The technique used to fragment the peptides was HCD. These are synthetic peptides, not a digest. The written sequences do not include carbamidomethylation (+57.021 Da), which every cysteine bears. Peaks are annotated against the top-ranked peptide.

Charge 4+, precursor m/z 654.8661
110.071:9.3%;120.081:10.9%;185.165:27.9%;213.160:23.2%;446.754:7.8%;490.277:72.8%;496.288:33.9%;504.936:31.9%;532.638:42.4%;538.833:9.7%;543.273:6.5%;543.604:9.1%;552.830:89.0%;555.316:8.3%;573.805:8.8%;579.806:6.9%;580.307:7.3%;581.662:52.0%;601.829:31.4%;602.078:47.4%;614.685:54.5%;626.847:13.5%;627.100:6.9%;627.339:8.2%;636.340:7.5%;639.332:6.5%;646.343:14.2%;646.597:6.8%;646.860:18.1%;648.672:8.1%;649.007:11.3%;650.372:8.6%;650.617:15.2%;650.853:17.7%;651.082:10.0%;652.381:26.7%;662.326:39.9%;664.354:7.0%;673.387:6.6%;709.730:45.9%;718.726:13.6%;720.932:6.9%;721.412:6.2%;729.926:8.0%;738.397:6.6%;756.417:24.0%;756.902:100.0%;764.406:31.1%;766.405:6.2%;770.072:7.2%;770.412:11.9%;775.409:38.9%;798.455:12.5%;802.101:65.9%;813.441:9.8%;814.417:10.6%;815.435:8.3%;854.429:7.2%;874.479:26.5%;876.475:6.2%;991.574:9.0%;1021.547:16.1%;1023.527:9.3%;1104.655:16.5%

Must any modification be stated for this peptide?
No, there is none to report.

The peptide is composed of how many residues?
Number of residues: 24.

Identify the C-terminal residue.
R, arginine.

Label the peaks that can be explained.
y4	490.277
y6	662.326
y7	775.409
y8	874.479
y9	1021.547
y10 2+	579.806
y14 2+	756.902
y14 3+	504.936
y15 2+	813.441
y20 3+	718.726
y21 3+	764.406
y22 3+	802.101
y22 4+	601.829
b2	213.160
b9	991.574
b9 2+	496.288
b10	1104.655
b10 2+	552.830
b13 2+	673.387
b14 2+	729.926
b15 2+	798.455
b15 3+	532.638
b16 3+	581.662
b17 3+	614.685
b18 3+	652.381
b20 3+	709.730
y11-H2O 2+	627.339
b14-NH3 2+	721.412
a2	185.165
imm. H	110.071
imm. F	120.081
y10 2+ isotope	580.307
y22 4+ isotope	602.078

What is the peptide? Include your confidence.
LVLHGRDSLLPGSIHFVIGDPAFR
Conf.: 99%